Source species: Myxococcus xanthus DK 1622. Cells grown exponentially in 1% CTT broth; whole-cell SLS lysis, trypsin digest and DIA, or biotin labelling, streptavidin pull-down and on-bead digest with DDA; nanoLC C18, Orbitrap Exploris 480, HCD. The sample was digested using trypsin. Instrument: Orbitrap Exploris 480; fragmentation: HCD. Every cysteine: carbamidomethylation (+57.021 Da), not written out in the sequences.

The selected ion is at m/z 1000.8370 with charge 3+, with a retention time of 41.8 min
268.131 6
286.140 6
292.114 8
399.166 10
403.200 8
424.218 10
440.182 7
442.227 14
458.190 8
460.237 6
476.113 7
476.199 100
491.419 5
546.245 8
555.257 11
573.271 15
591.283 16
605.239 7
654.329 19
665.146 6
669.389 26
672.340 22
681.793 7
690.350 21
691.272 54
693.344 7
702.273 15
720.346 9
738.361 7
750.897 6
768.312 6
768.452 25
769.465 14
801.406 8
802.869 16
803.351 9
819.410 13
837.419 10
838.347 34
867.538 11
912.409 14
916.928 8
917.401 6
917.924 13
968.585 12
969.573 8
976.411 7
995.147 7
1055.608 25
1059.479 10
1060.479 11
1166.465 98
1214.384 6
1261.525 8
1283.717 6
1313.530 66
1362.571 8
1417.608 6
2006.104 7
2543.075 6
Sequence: RDDAEDPIFSDTLELDLSTVVPSLAGPK
Certainty: low
Alternative assignments: RDDAEDPLFSDTLELDLSTVVPSLAGPK (low)
Mass alone cannot separate the I and L versions.
Precursor neutral mass: 2999.489 Da
Peak annotations under the best match: 440.182 [b4-H2O+], 669.389 [y7+], 681.793 [b12++], 702.273 [b6+], 768.452 [y8+], 802.869 [b14++], 867.538 [y9+], 912.409 [b8+], 916.928 [b16++], 968.585 [y10+], 995.147 [precursor-NH3+++], 1055.608 [y11+], 1059.479 [b9+], 1060.479 [b9+ M+1], 1261.525 [b11+], 1283.717 [y13+], 1362.571 [b12+]